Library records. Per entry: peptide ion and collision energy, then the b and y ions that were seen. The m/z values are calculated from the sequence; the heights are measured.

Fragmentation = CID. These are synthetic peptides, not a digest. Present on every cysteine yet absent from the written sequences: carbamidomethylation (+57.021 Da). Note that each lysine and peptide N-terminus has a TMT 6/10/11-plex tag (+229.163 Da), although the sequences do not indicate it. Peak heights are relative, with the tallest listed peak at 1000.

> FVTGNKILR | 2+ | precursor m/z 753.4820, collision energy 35
(288.203,38) [y2]
(377.239,772) [b1]
(401.287,25) [y3]
(436.798,13) [y5^2]
(465.308,51) [y6^2]
(476.307,443) [b2]
(515.832,89) [y7^2]
(553.342,291) [b6^2]
(565.366,152) [y8^2]
(577.355,215) [b3]
(609.884,443) [b7^2]
(634.376,89) [b4]
(666.426,848) [b8^2]
(748.419,25) [b5]
(758.545,76) [y4]
(872.588,76) [y5]
(929.609,468) [y6]
(1030.657,1000) [y7]
(1105.677,114) [b6]
(1129.725,924) [y8]
(1218.761,177) [b7]
(1331.845,709) [b8]

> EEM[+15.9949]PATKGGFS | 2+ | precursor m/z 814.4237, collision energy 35
(359.213,290) [b1]
(488.255,760) [b2]
(497.282,30) [y8^2]
(570.800,50) [y9^2]
(631.347,340) [b7^2]
(635.291,350) [b3]
(659.857,140) [b8^2]
(688.368,330) [b9^2]
(724.419,390) [y5]
(732.344,130) [b4]
(761.902,850) [b10^2]
(803.381,70) [b5]
(825.467,170) [y6]
(896.504,60) [y7]
(904.428,90) [b6]
(993.557,1000) [y8]
(1140.592,270) [y9]
(1269.635,130) [y10]

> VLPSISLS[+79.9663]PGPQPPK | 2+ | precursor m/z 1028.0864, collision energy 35
(329.239,70) [b1]
(376.276,210) [y1]
(442.323,210) [b2]
(473.328,110) [y2]
(539.375,30) [b3]
(570.381,570) [y3]
(626.407,40) [b4]
(739.492,150) [b5]
(758.902,80) [y12^2]
(795.493,160) [y5]
(807.429,130) [y13^2]
(826.524,100) [b6]
(852.514,100) [y6]
(863.971,30) [y14^2]
(939.608,100) [b7]
(949.567,1000) [y7]
(1106.606,40) [b8]
(1116.565,20) [y8]
(1229.649,20) [y9]
(1260.680,60) [b10]
(1316.681,50) [y10]
(1429.765,10) [y11]
(1485.792,230) [b12]
(1516.797,90) [y12]
(1582.844,20) [b13]
(1613.850,110) [y13]
(1679.897,10) [b14]
(1726.934,20) [y14]

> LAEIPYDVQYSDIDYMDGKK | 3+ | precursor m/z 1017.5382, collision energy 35
(343.254,115) [b1]
(376.276,289) [y1]
(395.781,558) [y3^2]
(414.291,135) [b2]
(453.295,19) [y4^2]
(543.334,615) [b3]
(600.347,481) [y6^2]
(656.418,596) [b4]
(657.860,250) [y7^2]
(714.402,346) [y8^2]
(733.534,38) [y2]
(753.471,58) [b5]
(771.916,77) [y9^2]
(790.555,500) [y3]
(815.432,135) [y10^2]
(896.963,173) [y11^2]
(905.582,173) [y4]
(916.534,96) [b6]
(960.992,154) [y12^2]
(1031.561,269) [b7]
(1036.623,115) [y5]
(1068.040,77) [y14^2]
(1130.630,173) [b8]
(1149.572,77) [y15^2]
(1198.098,1000) [y16^2]
(1199.686,19) [y6]
(1254.640,231) [y17^2]
(1258.688,96) [b9]
(1314.713,192) [y7]
(1319.161,58) [y18^2]
(1338.169,77) [b19^2]
(1354.680,154) [y19^2]
(1421.751,58) [b10]
(1427.797,96) [y8]
(1508.783,19) [b11]
(1542.824,38) [y9]
(1623.810,96) [b12]
(1629.856,77) [y10]
(1792.919,38) [y11]
(1851.921,96) [b14]

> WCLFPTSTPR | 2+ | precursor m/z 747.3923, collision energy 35
(272.172,70) [y2]
(329.680,10) [y6^2]
(373.219,20) [y3]
(403.214,10) [y7^2]
(416.250,280) [b1]
(459.756,20) [y8^2]
(460.251,40) [y4]
(539.771,10) [y9^2]
(561.299,80) [y5]
(576.280,380) [b2]
(658.352,690) [y6]
(689.364,480) [b3]
(805.420,430) [y7]
(836.433,1000) [b4]
(918.504,260) [y8]
(933.485,20) [b5]
(1034.533,220) [b6]
(1078.535,630) [y9]
(1121.565,110) [b7]
(1222.613,260) [b8]
(1319.666,50) [b9]

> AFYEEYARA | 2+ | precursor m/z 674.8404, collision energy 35
(246.156,10) [y2]
(301.207,190) [b1]
(317.193,10) [y3]
(448.276,180) [b2]
(480.257,480) [y4]
(609.299,1000) [y5]
(611.339,220) [b3]
(630.317,400) [b8^2]
(738.342,90) [y6]
(740.382,540) [b4]
(869.424,970) [b5]
(901.405,210) [y7]
(1032.488,240) [b6]
(1048.473,310) [y8]
(1103.525,180) [b7]

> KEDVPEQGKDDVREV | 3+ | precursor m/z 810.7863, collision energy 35
(403.230,60) [y3]
(416.252,60) [b3^2]
(502.298,450) [y4]
(514.313,10) [b5^2]
(573.819,10) [y8^2]
(587.428,30) [b1]
(617.325,90) [y5]
(637.849,70) [y9^2]
(642.864,10) [b7^2]
(671.374,10) [b8^2]
(702.370,30) [y10^2]
(716.471,50) [b2]
(732.352,20) [y6]
(750.896,120) [y11^2]
(800.431,190) [y12^2]
(831.498,370) [b3]
(850.003,30) [b9^2]
(857.944,30) [y13^2]
(907.517,250) [b10^2]
(930.566,50) [b4]
(965.030,1000) [b11^2]
(1014.564,10) [b12^2]
(1089.610,10) [y7]
(1092.615,10) [b13^2]
(1156.661,40) [b6]
(1500.786,10) [y11]

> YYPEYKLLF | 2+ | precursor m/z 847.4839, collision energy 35
(392.254,30) [y3]
(393.234,260) [b1]
(456.791,440) [y5^2]
(556.297,310) [b2]
(569.839,630) [y7^2]
(651.371,330) [y8^2]
(653.350,30) [b3]
(708.402,580) [b7^2]
(749.512,70) [y4]
(764.944,1000) [b8^2]
(782.392,150) [b4]
(912.576,110) [y5]
(945.456,40) [b5]
(1041.618,30) [y6]
(1138.671,670) [y7]
(1301.734,210) [y8]
(1302.714,90) [b6]

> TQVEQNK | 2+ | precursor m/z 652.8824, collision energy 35
(331.218,440) [b1]
(376.276,430) [y1]
(459.276,640) [b2]
(490.319,470) [y2]
(558.345,720) [b3]
(618.377,870) [y3]
(687.387,850) [b4]
(747.420,1000) [y4]
(815.446,360) [b5]
(846.488,690) [y5]
(929.489,370) [b6]
(974.547,540) [y6]

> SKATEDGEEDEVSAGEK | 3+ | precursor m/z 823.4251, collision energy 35
(317.202,30) [b1]
(337.734,10) [b2^2]
(373.252,20) [b3^2]
(376.276,120) [y1]
(410.242,10) [y6^2]
(423.776,30) [b4^2]
(488.297,70) [b5^2]
(505.318,50) [y2]
(545.811,950) [b6^2]
(562.340,360) [y3]
(574.322,50) [b7^2]
(633.377,260) [y4]
(638.843,200) [b8^2]
(674.460,30) [b2]
(689.830,40) [y11^2]
(703.364,230) [b9^2]
(720.409,670) [y5]
(745.497,20) [b3]
(760.878,1000) [b10^2]
(811.865,70) [y13^2]
(825.399,180) [b11^2]
(846.545,10) [b4]
(874.933,470) [b12^2]
(918.449,240) [b13^2]
(948.520,200) [y7]
(953.968,170) [b14^2]
(975.588,40) [b5]
(982.478,90) [b15^2]
(1047.000,130) [b16^2]
(1063.547,100) [y8]
(1076.536,20) [y16^2]
(1090.615,90) [b6]
(1147.636,40) [b7]
(1192.589,40) [y9]
(1276.678,20) [b8]
(1378.654,180) [y11]
(1405.721,10) [b9]
(1493.680,20) [y12]
(1649.791,10) [b11]

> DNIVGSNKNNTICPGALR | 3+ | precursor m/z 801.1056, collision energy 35
(288.203,24) [y2]
(345.197,349) [b1]
(359.240,24) [y3]
(416.262,36) [y4]
(459.240,349) [b2]
(513.314,446) [y5]
(558.285,12) [y10^2]
(572.324,470) [b3]
(643.877,253) [b8^2]
(671.393,446) [b4]
(673.345,482) [y6]
(700.899,241) [b9^2]
(728.414,193) [b5]
(736.914,253) [y11^2]
(757.920,518) [b10^2]
(786.429,566) [y7]
(793.935,36) [y12^2]
(808.444,410) [b11^2]
(815.446,72) [b6]
(837.451,157) [y13^2]
(864.986,626) [b12^2]
(865.962,1000) [y14^2]
(887.477,205) [y8]
(915.496,795) [y15^2]
(929.489,84) [b7]
(945.001,843) [b13^2]
(972.038,289) [y16^2]
(1001.520,169) [y9]
(1022.038,241) [b15^2]
(1029.060,868) [y17^2]
(1057.557,422) [b16^2]
(1114.099,554) [b17^2]
(1115.563,675) [y10]
(1286.747,12) [b8]
(1400.790,12) [b9]
(1472.821,24) [y11]
(1673.896,24) [y13]
(1728.964,12) [b12]
(1730.917,36) [y14]
(1829.985,12) [y15]

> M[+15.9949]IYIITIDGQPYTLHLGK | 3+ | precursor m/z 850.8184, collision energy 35
(342.224,95) [y4^2]
(376.276,428) [y1]
(377.206,95) [b1]
(433.297,905) [y2]
(449.290,95) [y6^2]
(490.290,143) [b2]
(546.381,714) [y3]
(579.348,1000) [y8^2]
(653.353,143) [b3]
(671.888,762) [y10^2]
(683.440,905) [y4]
(729.401,95) [y11^2]
(766.437,428) [b4]
(785.943,143) [y12^2]
(796.524,333) [y5]
(836.467,238) [y13^2]
(879.521,428) [b5]
(897.572,238) [y6]
(949.551,95) [y15^2]
(980.569,190) [b6]
(1003.037,571) [b15^2]
(1031.083,95) [y16^2]
(1059.579,476) [b16^2]
(1060.635,286) [y7]
(1087.625,95) [y17^2]
(1088.090,190) [b17^2]
(1093.653,48) [b7]
(1157.688,810) [y8]
(1208.680,333) [b8]
(1265.701,286) [b9]
(1342.768,48) [y10]
(1393.760,571) [b10]
(1457.795,48) [y11]

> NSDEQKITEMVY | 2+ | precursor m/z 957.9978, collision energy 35
(344.213,10) [b1]
(431.245,10) [b2]
(546.272,160) [b3]
(580.819,80) [b6^2]
(620.844,190) [y8^2]
(637.361,120) [b7^2]
(675.315,40) [b4]
(687.885,90) [b8^2]
(752.406,320) [b9^2]
(803.373,80) [b5]
(817.927,1000) [b10^2]
(867.461,500) [b11^2]
(1112.622,20) [y7]
(1160.631,20) [b6]
(1240.681,30) [y8]
(1273.715,20) [b7]
(1369.724,70) [y9]